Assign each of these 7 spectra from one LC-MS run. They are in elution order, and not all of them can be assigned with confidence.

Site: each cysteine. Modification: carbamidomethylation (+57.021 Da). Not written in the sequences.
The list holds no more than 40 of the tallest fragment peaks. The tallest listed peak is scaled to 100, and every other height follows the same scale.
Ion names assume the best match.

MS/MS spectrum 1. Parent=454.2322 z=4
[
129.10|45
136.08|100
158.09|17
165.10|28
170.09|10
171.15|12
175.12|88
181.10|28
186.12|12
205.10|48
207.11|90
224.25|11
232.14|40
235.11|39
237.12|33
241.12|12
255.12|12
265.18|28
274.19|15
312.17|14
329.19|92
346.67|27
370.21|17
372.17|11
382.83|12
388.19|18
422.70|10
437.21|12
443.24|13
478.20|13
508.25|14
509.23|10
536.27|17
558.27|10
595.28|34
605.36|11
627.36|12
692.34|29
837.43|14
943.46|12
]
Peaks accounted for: 136.08 = imm Y, 329.19 = y3, 207.11 = a2, 175.12 = y1, 232.14 = y2, 235.11 = b2, 165.10 = y3++, 158.09 = y1-NH3, 536.27 = b10++, 312.17 = y3-NH3, 443.24 = y4, 943.46 = b9, 422.70 = b8++, 558.27 = y5
Rank 1: AYADKTGHVQIADNPGR as its M+1 isotope
Confidence in the match: 0.99
Could also be: -
Molecular formula: C77H121N25O26
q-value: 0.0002
Residues the ladder does not order: A1-Y2, A3-H8, I11-A12

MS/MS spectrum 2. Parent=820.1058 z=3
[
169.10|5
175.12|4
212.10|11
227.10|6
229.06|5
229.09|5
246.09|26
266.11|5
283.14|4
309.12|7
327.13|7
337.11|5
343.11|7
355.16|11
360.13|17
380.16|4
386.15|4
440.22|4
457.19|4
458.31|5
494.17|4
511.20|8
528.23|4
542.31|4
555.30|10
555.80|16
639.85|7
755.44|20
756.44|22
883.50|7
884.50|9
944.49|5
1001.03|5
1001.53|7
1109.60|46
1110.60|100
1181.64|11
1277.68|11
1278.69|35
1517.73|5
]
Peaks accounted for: 1001.53 = y19++ M+1, 327.13 = b3-NH3, 1001.03 = y19++, 944.49 = y18++, 440.22 = b4-NH3
Rank 1: QSQILTAEGEKQSAILRAEGEAK as its M+1 isotope
Confidence in the match: 0.60
Could also be: another sequence or form - 0.40

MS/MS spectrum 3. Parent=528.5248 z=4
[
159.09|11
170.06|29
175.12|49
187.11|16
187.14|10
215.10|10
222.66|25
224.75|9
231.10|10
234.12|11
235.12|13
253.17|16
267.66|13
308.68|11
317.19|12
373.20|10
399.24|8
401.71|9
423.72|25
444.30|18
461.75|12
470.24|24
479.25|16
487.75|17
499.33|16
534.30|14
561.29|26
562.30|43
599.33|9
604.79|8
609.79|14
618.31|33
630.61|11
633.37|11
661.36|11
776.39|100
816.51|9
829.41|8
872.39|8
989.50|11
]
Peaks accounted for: 776.39 = b6, 175.12 = y1, 562.30 = b4, 618.31 = y10++, 561.29 = y9++, 423.72 = y7++, 222.66 = y3++, 444.30 = y3, 487.75 = y8++, 479.25 = y8-NH3++, 187.11 = int. VD-CO, 253.17 = b2-NH3, 534.30 = a4, 609.79 = y10-NH3++, 661.36 = b5, 633.37 = a5, 308.68 = y5++, 989.50 = b8, 373.20 = y6++, 215.10 = int. VD, 231.10 = int. TE, 599.33 = y5-NH3, 829.41 = y7-NH3, 399.24 = b3
Rank 1: IREYVDVNFQTEGDLRR as its M+1 isotope
Confidence in the match: 0.99
Could also be: -
Molecular formula: C91H144N28O30
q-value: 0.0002
Organism: Streptomyces peucetius
Residues the ladder does not order: I1-E3, G13-D14, L15-R16

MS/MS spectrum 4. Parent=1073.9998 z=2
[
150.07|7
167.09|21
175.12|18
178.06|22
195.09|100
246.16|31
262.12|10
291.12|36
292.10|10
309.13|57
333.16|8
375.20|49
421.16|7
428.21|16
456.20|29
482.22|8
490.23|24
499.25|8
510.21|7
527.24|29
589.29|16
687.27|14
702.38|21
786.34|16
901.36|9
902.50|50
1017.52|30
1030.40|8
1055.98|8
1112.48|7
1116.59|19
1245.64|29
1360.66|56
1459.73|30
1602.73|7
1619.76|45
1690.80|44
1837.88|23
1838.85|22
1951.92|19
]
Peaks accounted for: 195.09 = b2, 309.13 = b3, 1360.66 = y12, 902.50 = y8, 375.20 = y3, 1619.76 = y14, 1690.80 = y15, 291.12 = b3-H2O, 246.16 = y2, 1459.73 = y13, 1017.52 = y9, 1245.64 = y11, 527.24 = b5, 456.20 = b4, 490.23 = y4, 1837.88 = y16, 702.38 = y6, 167.09 = a2, 1116.59 = y10, 1951.92 = y17, 175.12 = y1, 428.21 = a4, 589.29 = y5, 786.34 = b7, 687.27 = b6, 262.12 = int. NF, 292.10 = b3-NH3, 901.36 = b8, 1030.40 = b9, 499.25 = a5, 333.16 = int. NFA, 510.21 = b5-NH3, 1602.73 = y14-NH3
Rank 1: GHNFACVDEVDSILVDEAR as its M+1 isotope
Confidence in the match: 0.99
Could also be: -
Molecular formula: C90H140N26O33S
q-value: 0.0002
Residues the ladder does not order: G1-H2, S12-I13

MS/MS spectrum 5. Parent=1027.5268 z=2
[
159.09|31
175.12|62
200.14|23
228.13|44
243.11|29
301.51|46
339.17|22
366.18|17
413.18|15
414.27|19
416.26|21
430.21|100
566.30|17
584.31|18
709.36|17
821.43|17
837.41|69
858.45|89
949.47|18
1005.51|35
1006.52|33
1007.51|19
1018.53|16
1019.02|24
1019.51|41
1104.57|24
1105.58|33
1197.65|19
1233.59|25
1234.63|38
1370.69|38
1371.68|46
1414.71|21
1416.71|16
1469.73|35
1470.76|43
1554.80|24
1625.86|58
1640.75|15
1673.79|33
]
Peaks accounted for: 858.45 = y7, 175.12 = y1, 1371.68 = y11 M+1, 1370.69 = y11, 1469.73 = y12, 1005.51 = y8, 1105.58 = y9 M+1, 1104.57 = y9, 339.17 = b3-H2O, 949.47 = b8, 584.31 = b5, 366.18 = int. VHE, 566.30 = b5-H2O, 1018.53 = precursor-NH3++
Rank 1: ELNQVVHEVFPPNEVFR as its M+1 isotope
Confidence in the match: 0.85
Could also be: another sequence or form - 0.15
Molecular formula: C94H141N25O27
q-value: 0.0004
Organism: Streptomyces peucetius
Residues the ladder does not order: E1-V5, H7-E8, P11-F16

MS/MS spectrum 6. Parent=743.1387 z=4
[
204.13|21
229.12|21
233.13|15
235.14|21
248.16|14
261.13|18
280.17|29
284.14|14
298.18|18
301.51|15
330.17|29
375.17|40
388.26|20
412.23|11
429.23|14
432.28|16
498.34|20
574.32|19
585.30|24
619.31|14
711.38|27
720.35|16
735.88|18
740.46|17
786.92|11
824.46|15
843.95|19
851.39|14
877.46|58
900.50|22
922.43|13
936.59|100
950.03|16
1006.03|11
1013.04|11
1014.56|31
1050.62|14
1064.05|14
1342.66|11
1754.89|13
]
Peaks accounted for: 877.46 = y15++, 280.17 = int. PTV-H2O, 711.38 = y7, 585.30 = y15+++, 204.13 = y2, 388.26 = y4, 574.32 = y6, 298.18 = int. PTV, 735.88 = y13++, 824.46 = y8, 1064.05 = b19-H2O++, 1342.66 = y12, 412.23 = int. PWK, 1013.04 = y18++
Rank 1: IAPTVMTETTGLPWKENFQLHADALGK as its M+1 isotope
Confidence in the match: 0.90
Could also be: -
Molecular formula: C134H210N34O40S
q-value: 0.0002
Organism: Streptomyces peucetius
Residues the ladder does not order: I1-T9, T10-L12, P13-W14, E16-Q19, A22-D23, A24-L25, G26-K27

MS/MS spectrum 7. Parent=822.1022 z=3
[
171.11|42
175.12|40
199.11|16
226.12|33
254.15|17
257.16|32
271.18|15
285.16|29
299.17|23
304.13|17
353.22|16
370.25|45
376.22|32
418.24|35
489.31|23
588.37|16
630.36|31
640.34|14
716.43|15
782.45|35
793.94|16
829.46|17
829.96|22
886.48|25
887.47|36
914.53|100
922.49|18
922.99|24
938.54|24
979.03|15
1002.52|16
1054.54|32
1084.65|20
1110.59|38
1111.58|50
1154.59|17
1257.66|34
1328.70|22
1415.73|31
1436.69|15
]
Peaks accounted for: 914.53 = y8, 175.12 = y1, 887.47 = b8 M+1, 886.48 = b8, 829.96 = y15-H2O++ M+1, 1084.65 = y10, 829.46 = y15-H2O++, 271.18 = y2-NH3, 716.43 = y6, 640.34 = b6
Rank 1: SLRPADFVDETFGLPTVTDILR as its M+2 isotope
Confidence in the match: 0.85
Could also be: another sequence or form - 0.15
Molecular formula: C111H176N28O35
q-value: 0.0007
Residues the ladder does not order: S1-D6, F7-V8, D9-F12, G13-L14, P15-T16, V17-L21

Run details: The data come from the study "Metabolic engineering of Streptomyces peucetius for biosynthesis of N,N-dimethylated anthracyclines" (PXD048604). Biological source: Streptomyces peucetius subsp. caesius. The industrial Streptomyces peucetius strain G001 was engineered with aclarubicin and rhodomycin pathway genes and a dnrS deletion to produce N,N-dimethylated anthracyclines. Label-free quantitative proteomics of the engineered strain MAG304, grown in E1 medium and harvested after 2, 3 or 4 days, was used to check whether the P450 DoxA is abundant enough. The proteins had been digested by trypsin. Fragmentation was carried out by HCD, with Q Exactive HF as the instrument.